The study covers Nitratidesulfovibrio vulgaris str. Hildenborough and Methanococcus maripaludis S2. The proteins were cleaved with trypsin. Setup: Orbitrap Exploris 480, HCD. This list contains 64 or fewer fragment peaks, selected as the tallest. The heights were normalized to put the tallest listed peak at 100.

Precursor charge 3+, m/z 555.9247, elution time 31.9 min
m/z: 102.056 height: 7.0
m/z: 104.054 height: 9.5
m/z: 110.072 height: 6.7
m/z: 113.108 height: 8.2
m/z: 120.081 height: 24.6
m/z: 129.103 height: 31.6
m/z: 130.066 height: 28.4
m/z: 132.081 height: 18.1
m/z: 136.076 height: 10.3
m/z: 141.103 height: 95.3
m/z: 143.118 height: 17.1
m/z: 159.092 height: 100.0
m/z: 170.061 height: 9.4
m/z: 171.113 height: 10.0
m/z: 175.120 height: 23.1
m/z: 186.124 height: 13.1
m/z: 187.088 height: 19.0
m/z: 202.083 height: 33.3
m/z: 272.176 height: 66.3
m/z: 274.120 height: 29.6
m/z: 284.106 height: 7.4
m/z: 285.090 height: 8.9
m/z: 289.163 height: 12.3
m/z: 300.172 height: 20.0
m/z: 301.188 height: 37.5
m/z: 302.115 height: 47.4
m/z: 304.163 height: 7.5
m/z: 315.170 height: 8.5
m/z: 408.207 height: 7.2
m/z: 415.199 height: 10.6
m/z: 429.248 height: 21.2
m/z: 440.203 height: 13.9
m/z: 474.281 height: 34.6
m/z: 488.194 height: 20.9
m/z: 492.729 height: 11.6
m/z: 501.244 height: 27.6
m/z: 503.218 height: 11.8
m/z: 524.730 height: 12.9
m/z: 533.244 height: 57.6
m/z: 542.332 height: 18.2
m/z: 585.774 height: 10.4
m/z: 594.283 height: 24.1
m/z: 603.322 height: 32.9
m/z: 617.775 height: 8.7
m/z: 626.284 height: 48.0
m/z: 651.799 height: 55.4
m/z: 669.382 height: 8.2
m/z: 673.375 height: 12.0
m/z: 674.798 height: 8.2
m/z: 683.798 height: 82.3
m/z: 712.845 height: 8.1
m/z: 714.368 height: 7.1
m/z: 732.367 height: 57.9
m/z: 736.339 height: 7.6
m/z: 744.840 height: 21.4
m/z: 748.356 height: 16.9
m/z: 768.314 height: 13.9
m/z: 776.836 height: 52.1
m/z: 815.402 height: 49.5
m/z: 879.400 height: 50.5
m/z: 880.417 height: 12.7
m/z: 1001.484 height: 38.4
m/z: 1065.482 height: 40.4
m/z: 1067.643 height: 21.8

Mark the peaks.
{"102.056": "immonium E", "104.054": "immonium M", "159.092": "immonium W", "175.120": "y1", "186.124": "internal-GK", "272.176": "a2", "274.120": "internal-WD-28", "289.163": "y2", "300.172": "b2", "302.115": "internal-WD", "315.170": "internal-EGK", "408.207": "y7-64^2", "415.199": "b3", "440.203": "y7^2", "474.281": "y4", "488.194": "internal-WDW", "501.244": "y8-64^2", "524.730": "y8-17^2", "533.244": "y8^2", "594.283": "y9-64^2", "603.322": "y5", "617.775": "y9-17^2", "626.284": "y9^2", "651.799": "y10-64^2", "674.798": "y10-18^2", "683.798": "y10^2", "732.367": "y6", "744.840": "y11-64^2", "776.836": "y11^2", "815.402": "y7-64", "879.400": "y7", "1001.484": "y8-64", "1065.482": "y8"}

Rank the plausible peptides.
IWDWWM[Oxidation]EEGKNR, probability 0.99

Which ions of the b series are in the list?
b2 and b3.

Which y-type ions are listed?
y1, y2, y4, y5, y6, y7, y8, y9, y10 and y11.